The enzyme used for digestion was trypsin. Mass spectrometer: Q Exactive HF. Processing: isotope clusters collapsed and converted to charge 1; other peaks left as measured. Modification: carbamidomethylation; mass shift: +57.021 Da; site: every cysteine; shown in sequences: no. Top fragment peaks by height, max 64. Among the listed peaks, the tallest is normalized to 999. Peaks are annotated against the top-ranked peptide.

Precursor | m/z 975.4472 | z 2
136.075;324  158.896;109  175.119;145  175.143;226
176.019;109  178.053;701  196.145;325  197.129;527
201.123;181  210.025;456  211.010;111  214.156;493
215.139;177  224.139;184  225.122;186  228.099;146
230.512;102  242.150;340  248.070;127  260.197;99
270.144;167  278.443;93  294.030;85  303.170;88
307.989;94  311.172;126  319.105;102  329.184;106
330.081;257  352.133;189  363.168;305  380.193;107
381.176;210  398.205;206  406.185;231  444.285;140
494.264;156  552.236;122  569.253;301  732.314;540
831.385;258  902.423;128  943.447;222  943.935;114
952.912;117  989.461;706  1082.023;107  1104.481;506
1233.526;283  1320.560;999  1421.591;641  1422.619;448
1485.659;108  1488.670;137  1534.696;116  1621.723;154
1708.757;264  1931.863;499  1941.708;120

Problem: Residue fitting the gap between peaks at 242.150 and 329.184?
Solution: The spacing of 87.034 matches serine (S), whose residue mass is 87.032.

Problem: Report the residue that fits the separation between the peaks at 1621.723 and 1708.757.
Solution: The match is serine (S): gap 87.034, residue mass 87.032.

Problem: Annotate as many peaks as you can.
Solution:
175.119,y1
406.185,y3
569.253,y4
732.314,y5
831.385,y6
902.423,y7
989.461,y8
1104.481,y9
1233.526,y10
1320.560,y11
1421.591,y12
1534.696,y13
1621.723,y14
1708.757,y15
242.150,b2
329.184,b3
224.139,b2-H2O
225.122,b2-NH3
311.172,b3-H2O
398.205,b4-H2O
943.447,b9-H2O
214.156,a2
197.129,internal-LT-H2O
201.123,internal-LS
215.139,internal-LT
136.075,Y immonium

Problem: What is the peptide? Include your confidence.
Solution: QLSSLTSEDSAVYYCAR (prob. 99%)

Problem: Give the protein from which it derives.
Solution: Ig heavy chain V region 1-72 (Ighv1-72, P06328), residues 101 to 117 (other genes whose proteins hold it: 77).

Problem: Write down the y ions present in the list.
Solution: y1, y3, y4, y5, y6, y7, y8, y9, y10, y11, y12, y13, y14 and y15.

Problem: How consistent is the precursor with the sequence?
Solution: Theoretical m/z 975.4491; mass error -2.0 ppm.